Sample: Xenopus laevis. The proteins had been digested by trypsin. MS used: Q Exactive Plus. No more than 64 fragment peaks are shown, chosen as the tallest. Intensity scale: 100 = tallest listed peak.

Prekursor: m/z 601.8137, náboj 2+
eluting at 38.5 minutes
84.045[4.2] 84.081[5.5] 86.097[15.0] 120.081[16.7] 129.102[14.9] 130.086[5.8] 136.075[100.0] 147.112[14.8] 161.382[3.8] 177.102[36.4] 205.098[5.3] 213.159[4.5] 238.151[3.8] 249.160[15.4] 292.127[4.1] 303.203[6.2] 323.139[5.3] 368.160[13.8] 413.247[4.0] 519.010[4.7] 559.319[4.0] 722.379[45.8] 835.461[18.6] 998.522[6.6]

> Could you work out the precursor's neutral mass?
It is 1201.613 Da, since (m/z − 1.00728) × 2 gives that value.

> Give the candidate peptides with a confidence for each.
GFYIYQQGVK
Match confidence: 0.99

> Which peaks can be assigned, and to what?
- Y immonium, 136.075
- y6, 722.379
- a2, 177.102
- y7, 835.461
- F immonium, 120.081
- L/I immonium, 86.097
- y1-H2O, 129.102
- y1, 147.112
- b3, 368.160
- y8, 998.522
- y3, 303.203
- y1-NH3, 130.086
- K-NH3 immonium, 84.081
- b2, 205.098
- Q-NH3 immonium, 84.045
- int(YQ), 292.127
- y4-H2O, 413.247
- y5, 559.319

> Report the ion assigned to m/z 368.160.
The m/z 368.160 peak is b3, meaning the first 3 residues (GFY), charge 1+.

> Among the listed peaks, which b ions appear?
b2 and b3.